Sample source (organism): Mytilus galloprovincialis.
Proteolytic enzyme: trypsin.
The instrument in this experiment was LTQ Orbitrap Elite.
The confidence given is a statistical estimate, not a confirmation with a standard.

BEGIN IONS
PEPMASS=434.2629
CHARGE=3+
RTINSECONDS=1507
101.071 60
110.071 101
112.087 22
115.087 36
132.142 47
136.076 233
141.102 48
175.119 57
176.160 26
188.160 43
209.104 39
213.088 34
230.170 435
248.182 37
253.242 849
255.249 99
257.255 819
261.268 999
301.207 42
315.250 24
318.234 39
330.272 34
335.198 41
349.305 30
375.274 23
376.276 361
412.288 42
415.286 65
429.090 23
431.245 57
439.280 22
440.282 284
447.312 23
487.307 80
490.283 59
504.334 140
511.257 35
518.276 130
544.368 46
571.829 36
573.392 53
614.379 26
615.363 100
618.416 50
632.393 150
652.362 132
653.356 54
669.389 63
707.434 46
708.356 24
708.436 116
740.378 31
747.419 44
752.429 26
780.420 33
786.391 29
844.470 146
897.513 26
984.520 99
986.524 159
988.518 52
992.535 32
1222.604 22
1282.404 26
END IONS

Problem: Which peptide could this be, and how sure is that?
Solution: [+229.1629]-ARPDQQK[+229.1629]
P(correct): 99%

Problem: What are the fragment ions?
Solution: {"101.071": "imm. Q", "112.087": "imm. R-NH3", "230.170": "tag ion", "301.207": "b(1)", "335.198": "b(4)++", "376.276": "y(1)", "440.282": "b(2)-NH3", "487.307": "y(2)-NH3", "504.334": "y(2)", "614.379": "y(3)-H2O", "615.363": "y(3)-NH3", "632.393": "y(3)", "652.362": "b(4)-NH3", "669.389": "b(4)", "747.419": "y(4)", "780.420": "b(5)-NH3", "844.470": "y(5)"}

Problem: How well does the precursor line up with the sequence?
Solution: Theoretical m/z = 434.2628, thus error = +0.3 ppm.